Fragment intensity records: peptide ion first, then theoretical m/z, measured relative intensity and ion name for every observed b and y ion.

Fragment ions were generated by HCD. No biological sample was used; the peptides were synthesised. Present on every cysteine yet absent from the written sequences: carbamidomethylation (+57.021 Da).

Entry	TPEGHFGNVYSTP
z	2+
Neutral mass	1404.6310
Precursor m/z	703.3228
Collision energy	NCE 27
116.071 999 [y1]
199.108 120 [b2]
217.118 500 [y2]
304.150 40 [y3]
328.150 20 [b3]
420.685 110 [b8 2+]
467.214 30 [y4]
470.220 509 [b9 2+]
522.231 60 [b5]
551.751 270 [b10 2+]
595.267 150 [b11 2+]
645.791 60 [b12 2+]
669.299 60 [b6]
726.321 20 [b7]
840.363 120 [b8]
939.432 480 [b9]
1102.495 370 [b10]
1189.527 160 [b11]
1290.575 180 [b12]

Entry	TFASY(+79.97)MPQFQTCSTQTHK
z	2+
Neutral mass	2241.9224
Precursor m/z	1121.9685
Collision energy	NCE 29
249.123 310 [b2]
284.172 120 [y2]
320.160 390 [b3]
385.219 110 [y3]
407.193 110 [b4]
614.326 160 [y5]
650.222 260 [b5]
701.358 160 [y6]
731.841 370 [y12 2+]
781.263 190 [b6]
797.361 140 [y13 2+]
861.388 240 [y7]
918.876 70 [y14 2+]
962.436 529 [y8]
997.910 110 [y16 2+]
1090.495 280 [y9]
1153.442 50 [b9]
1237.563 350 [y10]
1462.674 999 [y12]
1593.715 160 [y13]

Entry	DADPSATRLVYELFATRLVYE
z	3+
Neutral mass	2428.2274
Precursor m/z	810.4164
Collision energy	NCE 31
148.060 340 [y1]
187.071 250 [b2]
311.124 919 [y2]
499.769 50 [y8 2+]
513.764 90 [b10 2+]
595.296 110 [b11 2+]
659.817 60 [b12 2+]
679.377 80 [y5]
716.359 80 [b13 2+]
780.425 180 [y6]
851.462 539 [y7]
927.453 120 [b9]
953.987 180 [b17 2+]
998.531 450 [y8]
1010.529 320 [b18 2+]
1026.521 160 [b10]
1060.063 999 [b19 2+]
1111.615 160 [y9]
1141.594 110 [b20 2+]
1318.627 140 [b12]

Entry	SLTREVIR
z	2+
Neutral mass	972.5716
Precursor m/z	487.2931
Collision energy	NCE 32
175.119 999 [y1]
201.123 349 [b2]
288.203 81 [y2]
387.271 174 [y3]
443.777 105 [y7 2+]
516.314 325 [y4]
587.315 197 [b5]
686.383 581 [b6]
799.467 593 [b7]

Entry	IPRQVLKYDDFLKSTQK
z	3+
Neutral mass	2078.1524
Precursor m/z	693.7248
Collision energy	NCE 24
147.113 143 [y1]
499.811 143 [b8 2+]
557.324 285 [b9 2+]
614.838 285 [b10 2+]
622.812 285 [y10 2+]
688.372 999 [b11 2+]
707.456 143 [b6]
967.031 143 [b16 2+]

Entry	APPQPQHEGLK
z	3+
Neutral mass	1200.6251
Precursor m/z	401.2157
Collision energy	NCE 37
147.113 370 [y1]
169.097 359 [b2]
260.197 67 [y2]
292.164 34 [y5 2+]
317.218 292 [y3]
394.208 34 [b4]
404.719 157 [y7 2+]
446.261 303 [y4]
517.275 11 [y9 2+]
583.320 662 [y5]
711.378 112 [y6]
808.431 999 [y7]
1033.542 11 [y9]